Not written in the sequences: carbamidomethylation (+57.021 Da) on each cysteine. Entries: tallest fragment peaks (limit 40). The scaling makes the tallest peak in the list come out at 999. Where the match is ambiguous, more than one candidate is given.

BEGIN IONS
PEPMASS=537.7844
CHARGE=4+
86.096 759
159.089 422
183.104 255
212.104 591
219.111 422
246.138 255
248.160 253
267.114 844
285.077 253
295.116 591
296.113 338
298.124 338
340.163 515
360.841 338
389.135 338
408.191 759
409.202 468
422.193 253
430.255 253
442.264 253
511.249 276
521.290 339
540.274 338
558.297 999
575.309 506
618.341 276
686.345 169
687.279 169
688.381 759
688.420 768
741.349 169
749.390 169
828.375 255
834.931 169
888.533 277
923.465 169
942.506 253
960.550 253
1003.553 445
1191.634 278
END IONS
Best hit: YMLLPNQVWDSIIQQATK
Chance of being right: 0.90
PTMs: none | Molecular formula: C98H154N24O28S | Calculated monoisotopic mass: 2147.1085 Da | Explained intensity: 38% | Organism: Homo sapiens | Measured neutral mass: 2147.108 Da | Order not fixed by the main ion series: Y1-M2, L4-P5, N6-W9, D10-I13, Q14-A16, T17-K18
Identified fragments: y5-NH3 558.297, a2 267.114, imm(L/I) 86.096, b3 408.191, b2 295.116, PNQ internal 340.163, y5 575.309, y9 1003.553, b5 618.341, y2 248.160

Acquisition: organism=Homo sapiens. The sample: material: induced pluripotent stem cells; strain: 32R1-P32. Digestion was done with trypsin. Recorded on TripleTOF 5600.